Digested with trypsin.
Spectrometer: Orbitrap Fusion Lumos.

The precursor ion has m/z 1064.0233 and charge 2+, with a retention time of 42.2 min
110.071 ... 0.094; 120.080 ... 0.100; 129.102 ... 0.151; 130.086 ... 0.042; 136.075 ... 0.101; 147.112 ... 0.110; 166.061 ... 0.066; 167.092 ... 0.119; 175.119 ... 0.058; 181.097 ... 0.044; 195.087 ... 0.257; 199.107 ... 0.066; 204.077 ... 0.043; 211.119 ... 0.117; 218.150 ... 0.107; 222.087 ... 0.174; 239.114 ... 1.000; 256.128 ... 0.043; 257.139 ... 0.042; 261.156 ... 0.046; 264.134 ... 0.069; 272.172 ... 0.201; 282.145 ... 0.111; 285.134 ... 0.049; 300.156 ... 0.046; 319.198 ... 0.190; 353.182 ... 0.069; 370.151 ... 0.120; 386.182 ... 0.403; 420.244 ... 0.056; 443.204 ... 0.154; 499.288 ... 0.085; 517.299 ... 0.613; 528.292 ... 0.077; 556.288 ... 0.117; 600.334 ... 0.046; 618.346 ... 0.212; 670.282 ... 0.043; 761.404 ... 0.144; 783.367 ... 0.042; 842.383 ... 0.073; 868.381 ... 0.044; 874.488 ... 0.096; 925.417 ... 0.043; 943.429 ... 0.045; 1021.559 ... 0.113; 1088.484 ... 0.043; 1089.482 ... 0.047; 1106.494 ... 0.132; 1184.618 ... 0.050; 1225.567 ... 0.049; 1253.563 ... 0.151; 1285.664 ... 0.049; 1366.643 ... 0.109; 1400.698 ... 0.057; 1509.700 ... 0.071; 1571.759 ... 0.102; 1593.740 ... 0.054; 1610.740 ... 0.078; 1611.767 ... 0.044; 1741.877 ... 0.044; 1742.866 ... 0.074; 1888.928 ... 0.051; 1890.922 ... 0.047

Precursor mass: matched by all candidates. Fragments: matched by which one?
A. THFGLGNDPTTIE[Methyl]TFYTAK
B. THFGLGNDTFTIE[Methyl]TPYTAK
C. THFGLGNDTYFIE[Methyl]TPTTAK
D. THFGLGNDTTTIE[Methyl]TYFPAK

Option C, THFGLGNDTYFIE[Methyl]TPTTAK.

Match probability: 90%
Annotation: 110.071 imm(H), 120.080 imm(F), 129.102 y1-18, 130.086 y1-17, 136.075 imm(Y), 147.112 y1, 181.097 TP-18 internal, 199.107 TP internal, 211.119 a2, 218.150 y2, 239.114 b2, 257.139 HF-28 internal, 282.145 TPT-18 internal, 285.134 HF internal, 300.156 TPT internal, 319.198 y3, 386.182 b3, 420.244 y4, 443.204 b4, 499.288 y5-18, 517.299 y5, 528.292 a5, 556.288 b5, 600.334 y6-18, 618.346 y6, 761.404 y7, 842.383 b8, 874.488 y8, 925.417 b9-18, 943.429 b9, 1021.559 y9, 1088.484 b10-18, 1089.482 b10-18+i, 1106.494 b10, 1184.618 y10, 1225.567 a11, 1253.563 b11, 1285.664 y11, 1366.643 b12, 1400.698 y12, 1509.700 b13, 1571.759 y14, 1610.740 b14, 1741.877 y16, 1742.866 y16+i, 1888.928 y17